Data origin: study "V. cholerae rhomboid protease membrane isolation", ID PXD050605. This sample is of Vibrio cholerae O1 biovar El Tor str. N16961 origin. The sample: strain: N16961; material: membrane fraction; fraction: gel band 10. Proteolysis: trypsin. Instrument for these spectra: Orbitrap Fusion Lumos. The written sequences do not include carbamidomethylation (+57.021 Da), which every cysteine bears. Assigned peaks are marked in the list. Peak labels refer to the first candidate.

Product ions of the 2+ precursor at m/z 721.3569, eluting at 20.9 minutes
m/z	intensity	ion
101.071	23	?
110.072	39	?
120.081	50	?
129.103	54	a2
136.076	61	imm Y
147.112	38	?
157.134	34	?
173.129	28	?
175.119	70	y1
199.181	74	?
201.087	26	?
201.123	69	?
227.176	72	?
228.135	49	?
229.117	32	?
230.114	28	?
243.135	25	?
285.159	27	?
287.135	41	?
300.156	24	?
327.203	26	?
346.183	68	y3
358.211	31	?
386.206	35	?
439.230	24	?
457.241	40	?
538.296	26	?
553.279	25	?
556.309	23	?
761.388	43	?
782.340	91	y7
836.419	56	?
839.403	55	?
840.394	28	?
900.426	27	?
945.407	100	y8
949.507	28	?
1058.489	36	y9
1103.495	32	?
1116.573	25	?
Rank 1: VGLNLYGTYDGNR
ID confidence: 90%
Competing matches: none
Modified residues: none
Precursor mass error: -0.3 ppm
Matched intensity: 28%
Bonds covered: 5 of 12
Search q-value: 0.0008
Protein match: Outer membrane protein OmpK (VC_2305, Q9KPR1)
Protein positions: 187-199
Species: Vibrio cholerae